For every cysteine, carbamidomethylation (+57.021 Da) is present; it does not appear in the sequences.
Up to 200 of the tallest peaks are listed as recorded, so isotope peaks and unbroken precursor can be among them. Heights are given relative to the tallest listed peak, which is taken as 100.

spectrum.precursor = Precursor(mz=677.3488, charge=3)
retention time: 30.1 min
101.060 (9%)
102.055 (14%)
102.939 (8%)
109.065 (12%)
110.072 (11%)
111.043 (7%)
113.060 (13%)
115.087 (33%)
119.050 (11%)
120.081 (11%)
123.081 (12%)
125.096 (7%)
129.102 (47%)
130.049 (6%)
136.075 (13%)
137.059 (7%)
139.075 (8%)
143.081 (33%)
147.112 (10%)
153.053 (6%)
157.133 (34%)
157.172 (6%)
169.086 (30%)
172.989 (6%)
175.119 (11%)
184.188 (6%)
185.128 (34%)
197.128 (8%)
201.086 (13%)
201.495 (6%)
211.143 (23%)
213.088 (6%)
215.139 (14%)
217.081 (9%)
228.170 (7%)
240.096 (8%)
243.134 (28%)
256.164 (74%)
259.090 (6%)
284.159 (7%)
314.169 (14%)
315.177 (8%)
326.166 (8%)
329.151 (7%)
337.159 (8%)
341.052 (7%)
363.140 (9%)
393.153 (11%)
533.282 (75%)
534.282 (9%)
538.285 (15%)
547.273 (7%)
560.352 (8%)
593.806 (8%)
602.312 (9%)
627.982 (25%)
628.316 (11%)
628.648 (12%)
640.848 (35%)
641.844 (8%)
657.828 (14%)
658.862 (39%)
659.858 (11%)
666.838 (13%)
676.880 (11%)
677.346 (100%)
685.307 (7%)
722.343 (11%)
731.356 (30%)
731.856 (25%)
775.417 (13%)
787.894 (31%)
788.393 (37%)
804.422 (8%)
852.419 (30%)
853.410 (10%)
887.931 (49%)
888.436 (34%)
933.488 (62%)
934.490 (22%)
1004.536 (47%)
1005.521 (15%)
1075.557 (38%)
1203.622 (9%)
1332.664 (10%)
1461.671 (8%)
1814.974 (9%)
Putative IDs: {"AALAELEEQAASANKPNFR": "99%"}
Mods: none
Molecular formula: C87H140N26O30
Calculated mass: 2029.0229 Da
Matched intensity: 64%
Cleavages seen: 13 of 18
Source protein: A-kinase anchor protein 4 (AKAP4, Q5JQC9)
Peak identities: p+++ = 677.35, y4 = 533.28, b3 = 256.16, y8 = 933.49, y16++ = 887.93, y9 = 1004.54, y10 = 1075.56, y14++ 13C = 788.39, internal-AL = 185.13, internal-AL-CO = 157.13, y16++ 13C = 888.44, a2 = 115.09, b2 = 143.08, y14++ = 787.89, y13++ = 731.36, y15++ = 852.42, internal-EL = 243.13, y13++ 13C = 731.86, y8 13C = 934.49, y10++ = 538.29, immonium E = 102.06, internal-EL-CO = 215.14, internal-LAE = 314.17, y12-H2O++ = 657.83, internal-AE = 201.09, y12++ = 666.84, y6 = 775.42, y13-H2O++ = 722.34, immonium F = 120.08, y1 = 175.12, y12 = 1332.66, y11 = 1203.62, y11++ = 602.31, y4 13C = 534.28, y11-NH3++ = 593.81, a3 = 228.17, internal-EE = 259.09

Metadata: The sample was sourced from Homo sapiens. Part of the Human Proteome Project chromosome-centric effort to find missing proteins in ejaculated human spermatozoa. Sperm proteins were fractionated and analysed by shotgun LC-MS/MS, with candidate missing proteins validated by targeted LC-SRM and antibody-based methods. The sample: material: ejaculated spermatozoa. The fragments were produced by HCD.